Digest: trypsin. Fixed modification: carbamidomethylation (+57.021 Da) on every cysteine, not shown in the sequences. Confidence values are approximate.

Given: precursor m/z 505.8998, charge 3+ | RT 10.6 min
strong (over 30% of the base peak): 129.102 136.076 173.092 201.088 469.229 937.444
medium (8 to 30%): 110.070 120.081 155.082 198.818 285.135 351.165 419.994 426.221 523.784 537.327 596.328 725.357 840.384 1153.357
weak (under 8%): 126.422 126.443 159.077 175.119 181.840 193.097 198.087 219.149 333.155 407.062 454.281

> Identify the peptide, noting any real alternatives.
AEGTGYPDEAVHNR
P(correct): 0.99

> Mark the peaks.
175.119 is y1 | 426.221 is y3 | 596.328 is y5 | 937.444 is y8 | 469.229 is y8 2+ | 201.088 is b2 | 173.092 is a2 | 159.077 is internal-GT | 110.070 is immonium H | 136.076 is immonium Y

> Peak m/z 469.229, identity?
The annotation at m/z 469.229 is y8 2+, which stands for the last 8 residues (PDEAVHNR), charge 2+.

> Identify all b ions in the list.
b2.

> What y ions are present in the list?
y1, y3, y5 and y8.